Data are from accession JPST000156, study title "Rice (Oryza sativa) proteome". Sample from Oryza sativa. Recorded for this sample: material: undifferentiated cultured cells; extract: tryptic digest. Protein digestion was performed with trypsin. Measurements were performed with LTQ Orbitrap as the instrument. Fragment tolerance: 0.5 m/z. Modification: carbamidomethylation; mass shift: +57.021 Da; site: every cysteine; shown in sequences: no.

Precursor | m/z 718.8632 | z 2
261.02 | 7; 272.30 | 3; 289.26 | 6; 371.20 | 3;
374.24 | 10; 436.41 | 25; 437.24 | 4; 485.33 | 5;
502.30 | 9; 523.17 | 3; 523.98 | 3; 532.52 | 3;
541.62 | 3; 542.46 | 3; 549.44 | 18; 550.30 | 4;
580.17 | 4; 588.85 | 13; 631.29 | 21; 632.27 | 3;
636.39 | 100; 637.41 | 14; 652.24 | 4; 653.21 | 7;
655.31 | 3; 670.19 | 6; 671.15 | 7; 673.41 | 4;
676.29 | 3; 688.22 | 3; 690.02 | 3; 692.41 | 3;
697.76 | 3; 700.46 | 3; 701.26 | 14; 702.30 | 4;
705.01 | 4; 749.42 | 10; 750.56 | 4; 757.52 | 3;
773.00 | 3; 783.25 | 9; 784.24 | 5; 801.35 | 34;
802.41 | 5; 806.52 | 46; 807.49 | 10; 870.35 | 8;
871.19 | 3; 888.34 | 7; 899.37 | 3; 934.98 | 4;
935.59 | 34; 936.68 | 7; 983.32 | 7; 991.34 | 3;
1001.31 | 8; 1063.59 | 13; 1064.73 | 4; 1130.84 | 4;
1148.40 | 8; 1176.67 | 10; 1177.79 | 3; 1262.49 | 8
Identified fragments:
289.26: y2+ +NR
436.41: y3+ +F
549.44: y4+ +L
636.39: y5+ +S
749.42: y6+ +I
806.52: y7+ +G
935.59: y8+ +E
1063.59: y9+ +Q
1176.67: y10+ +L
588.85: y10++
261.02: b2+ +ME
374.24: b3+ +L
502.30: b4+ +Q
631.29: b5+ +E
688.22: b6+ +G
801.35: b7+ +I
888.34: b8+ +S
1001.31: b9+ +L
1262.49: b11+ +FN
485.33: b4-NH3+
670.19: b6-H2O+
671.15: b6-NH3+
783.25: b7-H2O+
870.35: b8-H2O+
437.24: y3+ isotope
550.30: y4+ isotope
632.27: b5+ isotope
637.41: y5+ isotope
750.56: y6+ isotope
802.41: b7+ isotope
807.49: y7+ isotope
871.19: b8-H2O+ isotope
936.68: y8+ isotope
1064.73: y9+ isotope
1177.79: y10+ isotope
Best match: MELQEGISLFNR
Match confidence: 0.99
Precursor error: -0.8 ppm
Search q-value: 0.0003
Measured neutral mass: 1435.712 Da